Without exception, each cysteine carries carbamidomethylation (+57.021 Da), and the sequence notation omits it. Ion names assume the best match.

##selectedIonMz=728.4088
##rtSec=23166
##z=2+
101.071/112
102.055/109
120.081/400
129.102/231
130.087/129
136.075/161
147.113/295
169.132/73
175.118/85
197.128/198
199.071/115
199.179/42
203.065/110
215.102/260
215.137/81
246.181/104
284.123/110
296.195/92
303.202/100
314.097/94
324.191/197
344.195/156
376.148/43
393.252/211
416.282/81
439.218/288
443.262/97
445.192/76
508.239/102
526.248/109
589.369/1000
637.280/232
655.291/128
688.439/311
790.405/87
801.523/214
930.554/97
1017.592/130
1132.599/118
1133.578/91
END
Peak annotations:
* 147.113 = y1+
* 246.181 = y2+
* 393.252 = y3+
* 589.369 = y5+
* 688.439 = y6+
* 801.523 = y7+
* 930.554 = y8+
* 1017.592 = y9+
* 324.191 = b3+
* 439.218 = b4+
* 526.248 = b5+
* 655.291 = b6+
* 129.102 = y1-H2O+
* 130.087 = y1-NH3+
* 508.239 = b5-H2O+
* 637.280 = b6-H2O+
* 197.128 = a2+
* 296.195 = a3+
* 203.065 = int(DS)
* 215.102 = int(VD)
* 344.195 = int(PVF)
* 443.262 = int(VPVF)
* 445.192 = int(DSEL)
* 101.071 = Imm-Q
* 102.055 = Imm-E
* 120.081 = Imm-F
Top candidate: (-17.03)-QIVDSELVPVFVK
Confidence: almost certain
Not ruled out: -
Modifications: cyclisation to pyroglutamate on the N-terminus | Monoisotopic mass: 1454.8021 Da | Precursor error: +0.7 ppm | Backbone bonds with an ion: 9 of 12 | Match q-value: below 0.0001 | Observed mass: 1454.803 Da

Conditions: The sample was sourced from Trichoplax sp. H2. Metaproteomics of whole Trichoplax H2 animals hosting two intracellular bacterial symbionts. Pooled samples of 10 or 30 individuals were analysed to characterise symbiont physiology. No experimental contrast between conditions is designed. Sample conditions: material: whole animals. Enzymatic digestion was performed using trypsin. The fragmentation method was HCD, and the measurements were made on Q Exactive.